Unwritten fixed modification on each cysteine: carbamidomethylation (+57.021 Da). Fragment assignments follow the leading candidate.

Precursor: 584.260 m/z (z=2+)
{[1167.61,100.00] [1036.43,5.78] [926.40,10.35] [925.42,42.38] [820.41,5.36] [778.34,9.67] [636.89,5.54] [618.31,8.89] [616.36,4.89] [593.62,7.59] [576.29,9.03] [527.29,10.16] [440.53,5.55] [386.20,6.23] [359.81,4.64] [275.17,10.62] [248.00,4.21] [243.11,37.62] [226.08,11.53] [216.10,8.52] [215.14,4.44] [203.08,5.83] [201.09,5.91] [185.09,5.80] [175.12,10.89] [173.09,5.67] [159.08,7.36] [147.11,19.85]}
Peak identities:
  147.11 y1
  275.17 y2
  618.31 y5
  778.34 y6
  925.42 y7
  243.11 b2
  386.20 y3-H2O
  1036.43 y8-NH3
  226.08 b2-NH3
Candidates:
  NQFCDVEQK, 99%
Mods: only the fixed ones
Formula: C48H74N14O18S
Theoretical neutral mass: 1166.5026 Da
Source protein: Kinesin-like protein klp-19 (klp-19, O45935)
Neutral mass: 1166.505 Da
Residues the ladder does not order: N1-Q2, D5-E7

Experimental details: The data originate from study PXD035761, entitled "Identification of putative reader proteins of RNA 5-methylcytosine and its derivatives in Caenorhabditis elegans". The sample material stems from Caenorhabditis elegans. Whole-worm lysate pulldown with biotinylated modified RNA baits; TCEP reduction, iodoacetamide alkylation, Lys-C/trypsin digestion, C18 desalting; nano RP-LC (50 cm EASY-Spray C18, 4 h gradient) on Q Exactive, DDA top-15 HCD; MaxQuant, iBAQ. Experimental condition: material: whole worm lysate, RNA bait pulldown; time: gravid adult; medium: NGM plates with E. coli HB101. Proteolysis: trypsin. Spectra were acquired on Q Exactive. Charge deconvolution was applied to those fragments whose charge was readable.